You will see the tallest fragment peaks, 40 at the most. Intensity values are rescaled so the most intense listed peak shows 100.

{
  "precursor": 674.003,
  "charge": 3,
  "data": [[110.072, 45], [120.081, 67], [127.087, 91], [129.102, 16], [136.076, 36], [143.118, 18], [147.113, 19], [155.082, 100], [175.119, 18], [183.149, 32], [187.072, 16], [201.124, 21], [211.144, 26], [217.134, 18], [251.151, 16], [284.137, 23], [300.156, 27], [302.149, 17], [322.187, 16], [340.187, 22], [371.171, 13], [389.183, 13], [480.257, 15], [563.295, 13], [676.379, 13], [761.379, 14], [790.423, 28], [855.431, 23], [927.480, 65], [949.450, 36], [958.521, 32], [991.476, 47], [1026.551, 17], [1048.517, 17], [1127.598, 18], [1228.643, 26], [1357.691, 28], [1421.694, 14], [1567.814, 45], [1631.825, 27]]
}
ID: GPFSPLETTVHNLM[+15.9949]FASR (90%)
Mods: oxidation on M14
Molecular formula: C90H138N24O27S
Bond coverage: 7 of 17
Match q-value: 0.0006
Protein: Probable ATP-dependent RNA helicase spindle-E (LOC118275626, A0A9R0DEC3)
Protein's organism: Spodoptera frugiperda
Observed mass: 2018.987 Da
Order not fixed by the main ion series: G1-P2, P5-L6, E7-V10, H11-M14, F15-S17
Fragment assignments: 155.08 is b2 | 127.09 is a2 | 120.08 is Imm-F | 927.48 is y8-64 | 991.48 is y8 | 110.07 is Imm-H | 183.15 is internal PL-28 | 790.42 is y7-64 | 1357.69 is y12-64 | 1631.83 is y14 | 1228.64 is y11-64 | 211.14 is internal PL | 284.14 is b3-18 | 340.19 is internal PLE | 201.12 is internal TV | 1127.60 is y10-64 | 175.12 is y1 | 302.15 is b3 | 1026.55 is y9-64 | 480.26 is y4 | 1421.69 is y12 | 563.30 is y5-64 | 389.18 is b4 | 371.17 is b4-18 | 676.38 is y6-64

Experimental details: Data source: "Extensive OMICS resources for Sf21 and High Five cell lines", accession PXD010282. The study covers Spodoptera frugiperda and Trichoplusia ni. Enzyme: trypsin. Fragment m/z values are singly charged equivalents where a charge could be assigned, and as recorded otherwise.